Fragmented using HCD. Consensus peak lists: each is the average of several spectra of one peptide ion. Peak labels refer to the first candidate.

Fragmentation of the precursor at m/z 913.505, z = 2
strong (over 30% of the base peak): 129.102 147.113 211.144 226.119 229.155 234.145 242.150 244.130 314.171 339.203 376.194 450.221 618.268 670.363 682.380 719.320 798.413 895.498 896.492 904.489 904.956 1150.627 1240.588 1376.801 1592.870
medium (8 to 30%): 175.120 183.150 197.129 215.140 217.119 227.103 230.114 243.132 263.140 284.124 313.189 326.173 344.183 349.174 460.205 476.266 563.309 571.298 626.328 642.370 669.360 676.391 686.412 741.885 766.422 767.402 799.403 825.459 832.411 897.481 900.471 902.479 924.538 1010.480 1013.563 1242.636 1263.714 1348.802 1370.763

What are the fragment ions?
y1-H2O at 129.10, y1 at 147.11, y2-NH3 at 217.12, y2 at 234.15, b2 at 242.15, b3 at 313.19, internal-VPE at 326.17, y3 at 349.17, y4 at 450.22, y5 at 563.31, b6 at 669.36, y6 at 676.39, b7 at 825.46, y8 at 902.48, b8 at 924.54, b10 at 1150.63, b11 at 1263.71, a12 at 1348.80, b12 at 1376.80, b14 at 1592.87

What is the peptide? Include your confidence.
1) LQALNERVPELITDSK: 0.99

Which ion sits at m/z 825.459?
Ion: b7. m/z: 825.459. Corresponds to the first 7 residues (LQALNER), charge 1+.

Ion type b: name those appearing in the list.
b2, b3, b6, b7, b8, b10, b11, b12 and b14.